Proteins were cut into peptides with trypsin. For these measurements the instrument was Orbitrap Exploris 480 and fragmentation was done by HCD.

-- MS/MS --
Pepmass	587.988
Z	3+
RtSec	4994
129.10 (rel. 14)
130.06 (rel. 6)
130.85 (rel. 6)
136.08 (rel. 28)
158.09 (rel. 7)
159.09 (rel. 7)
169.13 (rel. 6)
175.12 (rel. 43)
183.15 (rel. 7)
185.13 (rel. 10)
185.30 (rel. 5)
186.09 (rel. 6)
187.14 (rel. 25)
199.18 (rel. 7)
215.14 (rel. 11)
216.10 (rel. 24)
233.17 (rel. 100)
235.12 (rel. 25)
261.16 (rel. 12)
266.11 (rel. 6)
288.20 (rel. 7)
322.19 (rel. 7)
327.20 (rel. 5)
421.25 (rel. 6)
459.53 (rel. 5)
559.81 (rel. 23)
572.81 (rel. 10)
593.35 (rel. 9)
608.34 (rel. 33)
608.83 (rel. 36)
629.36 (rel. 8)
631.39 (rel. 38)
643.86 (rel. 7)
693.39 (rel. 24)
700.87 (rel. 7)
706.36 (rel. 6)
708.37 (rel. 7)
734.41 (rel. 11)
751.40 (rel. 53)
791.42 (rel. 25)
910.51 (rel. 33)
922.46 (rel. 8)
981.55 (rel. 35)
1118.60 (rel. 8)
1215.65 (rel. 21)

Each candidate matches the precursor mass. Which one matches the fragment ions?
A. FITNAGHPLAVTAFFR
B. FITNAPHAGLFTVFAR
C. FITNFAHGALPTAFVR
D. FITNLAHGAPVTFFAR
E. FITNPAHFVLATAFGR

Answer: B

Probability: 99%
Annotation: y1-NH3 = 158.09; y1 = 175.12; internal-NA = 186.09; internal-IT-CO = 187.14; internal-IT = 215.14; internal-TN = 216.10; a2 = 233.17; internal-PH = 235.12; b2 = 261.16; y10(2+) = 559.81; y5 = 593.35; y11(2+) = 608.34; y11(2+) iso1 = 608.83; y12(2+) = 643.86; y13(2+) = 700.87; y14(2+) = 751.40; y8 = 910.51; y9 = 981.55; y10 = 1118.60; y11 = 1215.65